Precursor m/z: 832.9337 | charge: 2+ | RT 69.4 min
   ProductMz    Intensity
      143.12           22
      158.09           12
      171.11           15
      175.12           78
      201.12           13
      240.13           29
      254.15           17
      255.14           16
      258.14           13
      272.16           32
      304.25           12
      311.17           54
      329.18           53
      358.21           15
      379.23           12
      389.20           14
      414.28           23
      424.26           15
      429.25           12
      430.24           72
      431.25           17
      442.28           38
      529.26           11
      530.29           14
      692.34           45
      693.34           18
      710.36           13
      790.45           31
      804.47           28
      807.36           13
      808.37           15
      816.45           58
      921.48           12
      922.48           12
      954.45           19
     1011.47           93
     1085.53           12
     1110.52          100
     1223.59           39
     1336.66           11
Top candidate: GISALIVGFDFDGTPR (near certain, 99%)
Modifications: none | Formula: C76H117N19O23 | Monoisotopic mass: 1663.8570 Da | Mass error: -2.5 ppm | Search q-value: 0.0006 | Termini: one end was not made by the enzyme
Annotated peaks:
m/z 1110.52: y10+
m/z 1011.47: y9+
m/z 175.12: y1+
m/z 430.24: y4+
m/z 311.17: b4-H2O+
m/z 329.18: b4+
m/z 692.34: y6+
m/z 1223.59: y11+
m/z 272.16: int. ISA
m/z 240.13: b3-H2O+
m/z 143.12: a2+
m/z 954.45: y8+
m/z 254.15: int. ISA-H2O
m/z 255.14: y2-NH3+
m/z 171.11: b2+
m/z 424.26: b5-H2O+
m/z 807.36: y7+
m/z 201.12: int. IS
m/z 258.14: b3+
m/z 158.09: y1-NH3+
m/z 1336.66: y12+

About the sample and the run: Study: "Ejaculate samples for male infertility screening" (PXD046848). The sample derives from Homo sapiens. The proteins underwent trypsin digestion. Data acquired on Q Exactive HF.